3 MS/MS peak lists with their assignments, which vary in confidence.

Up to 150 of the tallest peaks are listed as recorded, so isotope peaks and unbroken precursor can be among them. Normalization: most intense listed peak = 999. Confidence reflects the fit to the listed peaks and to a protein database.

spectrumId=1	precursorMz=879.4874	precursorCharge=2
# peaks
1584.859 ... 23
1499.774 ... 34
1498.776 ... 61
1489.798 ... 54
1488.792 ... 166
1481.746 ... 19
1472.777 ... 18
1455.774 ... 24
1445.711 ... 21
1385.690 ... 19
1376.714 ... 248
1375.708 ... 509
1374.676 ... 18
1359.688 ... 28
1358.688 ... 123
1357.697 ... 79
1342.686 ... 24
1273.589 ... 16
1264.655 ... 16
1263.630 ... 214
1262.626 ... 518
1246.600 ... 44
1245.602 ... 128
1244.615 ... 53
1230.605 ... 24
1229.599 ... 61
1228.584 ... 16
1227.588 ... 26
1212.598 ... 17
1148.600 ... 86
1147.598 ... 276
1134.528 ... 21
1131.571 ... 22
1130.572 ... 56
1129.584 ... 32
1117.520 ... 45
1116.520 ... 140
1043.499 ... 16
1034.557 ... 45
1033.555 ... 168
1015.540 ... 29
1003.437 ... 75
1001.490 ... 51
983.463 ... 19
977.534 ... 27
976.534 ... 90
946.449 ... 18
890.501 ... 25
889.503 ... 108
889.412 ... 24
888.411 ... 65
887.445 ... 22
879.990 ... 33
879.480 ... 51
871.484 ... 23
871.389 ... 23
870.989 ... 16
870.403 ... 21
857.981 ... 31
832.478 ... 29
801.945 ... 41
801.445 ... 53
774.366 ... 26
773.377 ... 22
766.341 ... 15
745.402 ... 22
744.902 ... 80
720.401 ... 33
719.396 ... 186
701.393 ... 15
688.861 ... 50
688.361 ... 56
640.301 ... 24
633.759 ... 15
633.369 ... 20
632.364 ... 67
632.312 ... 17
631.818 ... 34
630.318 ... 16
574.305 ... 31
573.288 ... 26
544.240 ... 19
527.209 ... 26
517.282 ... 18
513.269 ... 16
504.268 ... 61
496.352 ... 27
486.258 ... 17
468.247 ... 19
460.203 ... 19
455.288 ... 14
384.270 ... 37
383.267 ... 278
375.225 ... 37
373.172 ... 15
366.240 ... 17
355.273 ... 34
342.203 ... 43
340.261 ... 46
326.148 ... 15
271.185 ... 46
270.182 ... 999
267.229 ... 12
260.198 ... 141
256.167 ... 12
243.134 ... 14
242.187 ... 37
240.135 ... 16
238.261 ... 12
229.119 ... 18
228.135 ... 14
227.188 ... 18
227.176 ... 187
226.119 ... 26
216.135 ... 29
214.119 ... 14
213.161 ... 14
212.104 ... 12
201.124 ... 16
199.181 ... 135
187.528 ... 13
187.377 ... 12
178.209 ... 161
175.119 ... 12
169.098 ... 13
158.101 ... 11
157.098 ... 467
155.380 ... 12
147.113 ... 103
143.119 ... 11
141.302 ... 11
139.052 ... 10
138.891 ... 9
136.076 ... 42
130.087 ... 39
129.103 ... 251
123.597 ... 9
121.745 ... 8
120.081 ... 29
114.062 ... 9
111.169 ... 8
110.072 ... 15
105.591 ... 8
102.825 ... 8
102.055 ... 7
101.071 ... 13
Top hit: [Acetyl]-ILIIDNGSGISKEDLK picked at isotope +1 - 99%
Modifications: acetylation on the N-terminus; Calculated monoisotopic mass: 1755.9618 Da; Measured neutral mass: 1756.960 Da (M+1 peak)
What each peak is:
147.113 → y(1)
260.198 → y(2)
375.225 → y(3)
504.268 → y(4)
632.364 → y(5)
719.396 → y(6)
832.478 → y(7)
889.503 → y(8)
976.534 → y(9)
1033.555 → y(10)
517.282 → y(10) 2+
1147.598 → y(11)
574.305 → y(11) 2+
1262.626 → y(12)
631.818 → y(12) 2+
1375.708 → y(13)
688.361 → y(13) 2+
1488.792 → y(14)
744.902 → y(14) 2+
801.445 → y(15) 2+
129.103 → y(1)-H2O
130.087 → y(1)-NH3
242.187 → y(2)-H2O
486.258 → y(4)-H2O
871.484 → y(8)-H2O
1015.540 → y(10)-H2O
1129.584 → y(11)-H2O
1130.572 → y(11)-NH3
1244.615 → y(12)-H2O
1245.602 → y(12)-NH3
1357.697 → y(13)-H2O
1358.688 → y(13)-NH3
1584.859 → y(15)-NH3
199.181 → int LI-CO
201.124 → int IS
216.135 → int SK
227.176 → int LI
229.119 → int ID
340.261 → int LII
342.203 → int IID
373.172 → int KED
455.288 → int LIID
460.203 → int SKED
102.055 → E immonium
632.312 → y(12) 2+ isotope
633.369 → y(5) isotope
688.861 → y(13) 2+ isotope
720.401 → y(6) isotope
745.402 → y(14) 2+ isotope
801.945 → y(15) 2+ isotope
890.501 → y(8) isotope
977.534 → y(9) isotope
1034.557 → y(10) isotope
1131.571 → y(11)-NH3 isotope
1148.600 → y(11) isotope
1246.600 → y(12)-NH3 isotope
1263.630 → y(12) isotope
1359.688 → y(13)-NH3 isotope
1376.714 → y(13) isotope
1489.798 → y(14) isotope

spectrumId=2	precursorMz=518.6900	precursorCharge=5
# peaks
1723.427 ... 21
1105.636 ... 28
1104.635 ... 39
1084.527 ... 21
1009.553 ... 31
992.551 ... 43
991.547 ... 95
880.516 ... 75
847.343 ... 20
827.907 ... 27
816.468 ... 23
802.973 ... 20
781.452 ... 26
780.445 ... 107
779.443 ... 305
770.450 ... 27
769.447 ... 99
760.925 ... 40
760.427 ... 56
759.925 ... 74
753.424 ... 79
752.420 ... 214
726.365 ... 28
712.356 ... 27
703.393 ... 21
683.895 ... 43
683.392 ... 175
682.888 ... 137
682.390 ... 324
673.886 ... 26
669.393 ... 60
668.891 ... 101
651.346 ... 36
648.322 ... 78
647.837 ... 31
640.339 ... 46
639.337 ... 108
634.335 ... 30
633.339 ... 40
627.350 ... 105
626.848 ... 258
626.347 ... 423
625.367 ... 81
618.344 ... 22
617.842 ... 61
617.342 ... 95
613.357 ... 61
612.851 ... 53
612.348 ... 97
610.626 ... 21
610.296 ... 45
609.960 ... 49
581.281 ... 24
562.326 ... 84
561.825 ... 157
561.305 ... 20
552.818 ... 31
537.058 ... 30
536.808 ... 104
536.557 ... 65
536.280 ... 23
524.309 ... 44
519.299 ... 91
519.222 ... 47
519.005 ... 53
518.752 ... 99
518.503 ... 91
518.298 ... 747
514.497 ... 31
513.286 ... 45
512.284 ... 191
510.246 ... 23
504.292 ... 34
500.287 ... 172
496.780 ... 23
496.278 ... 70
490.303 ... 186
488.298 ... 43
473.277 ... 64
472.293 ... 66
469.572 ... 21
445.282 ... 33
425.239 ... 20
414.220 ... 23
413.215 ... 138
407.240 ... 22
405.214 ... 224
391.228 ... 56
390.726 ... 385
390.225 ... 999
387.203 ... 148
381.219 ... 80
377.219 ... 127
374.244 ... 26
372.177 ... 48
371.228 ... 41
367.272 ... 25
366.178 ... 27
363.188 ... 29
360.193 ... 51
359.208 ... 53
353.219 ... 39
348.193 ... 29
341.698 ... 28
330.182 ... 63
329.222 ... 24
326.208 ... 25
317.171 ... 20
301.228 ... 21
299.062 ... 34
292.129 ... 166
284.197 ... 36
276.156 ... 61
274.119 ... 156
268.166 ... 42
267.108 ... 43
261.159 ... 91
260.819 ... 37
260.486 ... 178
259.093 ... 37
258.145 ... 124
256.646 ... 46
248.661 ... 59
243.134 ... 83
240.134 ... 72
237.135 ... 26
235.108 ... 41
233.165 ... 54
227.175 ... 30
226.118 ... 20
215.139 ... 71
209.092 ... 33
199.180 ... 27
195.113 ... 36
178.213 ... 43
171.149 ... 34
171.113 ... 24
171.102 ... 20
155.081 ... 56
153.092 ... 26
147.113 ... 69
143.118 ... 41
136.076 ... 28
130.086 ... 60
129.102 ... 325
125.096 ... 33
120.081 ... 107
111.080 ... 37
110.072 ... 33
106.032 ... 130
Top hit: not identified
Measured neutral mass: 2588.414 Da

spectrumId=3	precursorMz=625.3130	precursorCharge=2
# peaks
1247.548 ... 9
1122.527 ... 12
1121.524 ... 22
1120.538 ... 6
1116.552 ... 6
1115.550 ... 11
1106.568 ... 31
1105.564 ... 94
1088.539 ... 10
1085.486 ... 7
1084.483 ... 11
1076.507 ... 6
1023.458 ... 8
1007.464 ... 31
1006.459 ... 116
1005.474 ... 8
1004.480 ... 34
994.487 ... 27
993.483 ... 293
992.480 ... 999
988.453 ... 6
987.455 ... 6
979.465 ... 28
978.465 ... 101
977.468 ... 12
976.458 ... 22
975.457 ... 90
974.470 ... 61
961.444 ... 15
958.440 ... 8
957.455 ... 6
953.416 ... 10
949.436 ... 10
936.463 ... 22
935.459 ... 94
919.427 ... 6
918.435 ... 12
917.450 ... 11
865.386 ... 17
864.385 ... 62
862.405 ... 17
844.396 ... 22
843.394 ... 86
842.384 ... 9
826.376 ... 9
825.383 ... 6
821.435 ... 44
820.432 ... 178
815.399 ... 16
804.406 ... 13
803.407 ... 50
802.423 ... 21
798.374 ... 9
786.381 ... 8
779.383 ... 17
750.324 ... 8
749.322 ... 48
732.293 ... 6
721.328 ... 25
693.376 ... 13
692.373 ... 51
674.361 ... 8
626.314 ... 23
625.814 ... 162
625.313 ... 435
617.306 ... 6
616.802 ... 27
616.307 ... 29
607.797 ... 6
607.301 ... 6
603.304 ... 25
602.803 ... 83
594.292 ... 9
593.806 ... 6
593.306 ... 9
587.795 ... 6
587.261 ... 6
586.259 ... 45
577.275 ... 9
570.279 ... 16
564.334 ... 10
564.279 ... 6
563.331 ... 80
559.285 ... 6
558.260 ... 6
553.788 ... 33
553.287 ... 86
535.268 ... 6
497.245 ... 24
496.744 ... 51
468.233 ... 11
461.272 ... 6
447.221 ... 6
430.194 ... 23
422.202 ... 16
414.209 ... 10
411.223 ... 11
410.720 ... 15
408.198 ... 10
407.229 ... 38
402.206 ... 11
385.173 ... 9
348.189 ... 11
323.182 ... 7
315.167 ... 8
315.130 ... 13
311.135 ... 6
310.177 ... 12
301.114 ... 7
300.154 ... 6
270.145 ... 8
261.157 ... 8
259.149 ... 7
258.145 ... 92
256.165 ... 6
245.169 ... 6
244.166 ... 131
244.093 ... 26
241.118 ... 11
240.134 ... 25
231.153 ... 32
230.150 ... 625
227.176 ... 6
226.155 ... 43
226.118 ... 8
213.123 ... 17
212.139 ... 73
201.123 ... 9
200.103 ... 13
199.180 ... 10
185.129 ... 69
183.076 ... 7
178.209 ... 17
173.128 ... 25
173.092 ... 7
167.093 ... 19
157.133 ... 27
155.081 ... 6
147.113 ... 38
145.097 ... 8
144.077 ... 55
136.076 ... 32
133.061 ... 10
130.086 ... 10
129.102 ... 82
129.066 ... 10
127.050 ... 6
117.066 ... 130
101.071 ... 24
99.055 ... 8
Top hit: KEYENN[Deamidated]RAPK - 65% or KEYEN[Deamidated]NRAPK - 35%
The doubt is over which residue is modified.
Measured neutral mass: 1248.611 Da
What each peak is (best match):
147.113 → y(1)
244.166 → y(2)
992.480 → y(8)
496.744 → y(8) 2+
1121.524 → y(9)
258.145 → b(2)
1006.459 → b(8)
129.102 → y(1)-H2O
130.086 → y(1)-NH3
226.155 → y(2)-H2O
974.470 → y(8)-H2O
975.457 → y(8)-NH3
240.134 → b(2)-H2O
241.118 → b(2)-NH3
230.150 → a(2)
978.465 → a(8)
616.307 → precursor-H2O 2+
625.313 → precursor 2+
244.093 → int EN
136.076 → Y immonium
231.153 → a(2) isotope
245.169 → y(2) isotope
259.149 → b(2) isotope
497.245 → y(8) 2+ isotope
616.802 → precursor-H2O 2+ isotope
617.306 → precursor-H2O 2+ 2nd isotope
625.814 → precursor 2+ isotope
626.314 → precursor 2+ 2nd isotope
976.458 → y(8)-NH3 isotope
977.468 → y(8)-NH3 2nd isotope
979.465 → a(8) isotope
993.483 → y(8) isotope
994.487 → y(8) 2nd isotope
1007.464 → b(8) isotope
1122.527 → y(9) isotope

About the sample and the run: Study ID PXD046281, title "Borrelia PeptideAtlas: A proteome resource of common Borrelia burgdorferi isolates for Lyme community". The biological source of the sample is Borreliella burgdorferi.